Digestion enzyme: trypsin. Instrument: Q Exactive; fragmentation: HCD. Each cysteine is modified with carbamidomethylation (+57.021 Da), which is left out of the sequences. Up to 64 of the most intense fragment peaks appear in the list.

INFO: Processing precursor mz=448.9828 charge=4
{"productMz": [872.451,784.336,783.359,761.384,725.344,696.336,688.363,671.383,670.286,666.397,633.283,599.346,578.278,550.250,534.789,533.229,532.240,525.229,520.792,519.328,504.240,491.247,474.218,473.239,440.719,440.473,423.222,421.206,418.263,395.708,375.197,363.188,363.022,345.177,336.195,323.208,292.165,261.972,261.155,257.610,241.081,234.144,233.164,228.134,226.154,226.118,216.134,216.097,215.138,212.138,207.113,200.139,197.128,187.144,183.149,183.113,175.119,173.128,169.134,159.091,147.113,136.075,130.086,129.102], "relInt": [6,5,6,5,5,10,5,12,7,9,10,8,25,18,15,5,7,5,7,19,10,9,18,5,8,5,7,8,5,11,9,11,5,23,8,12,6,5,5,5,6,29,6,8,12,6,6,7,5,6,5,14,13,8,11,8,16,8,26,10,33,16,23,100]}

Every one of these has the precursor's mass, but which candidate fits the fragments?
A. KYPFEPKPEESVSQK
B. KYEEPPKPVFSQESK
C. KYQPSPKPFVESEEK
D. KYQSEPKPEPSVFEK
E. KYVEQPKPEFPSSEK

Option B: KYEEPPKPVFSQESK.

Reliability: confident, 99%
Assignments: {"147.11": "y1", "234.14": "y2", "363.19": "y3", "491.25": "y4", "578.28": "y5", "725.34": "y6", "292.17": "b2", "421.21": "b3", "550.25": "b4", "872.45": "b7", "534.79": "b9(2+)", "129.10": "y1-H2O", "130.09": "y1-NH3", "216.13": "y2-H2O", "345.18": "y3-H2O", "473.24": "y4-H2O", "474.22": "y4-NH3", "532.24": "b4-H2O", "323.21": "internal PPK", "519.33": "internal PPKPV", "666.40": "internal PPKPVF", "136.08": "immonium Y"}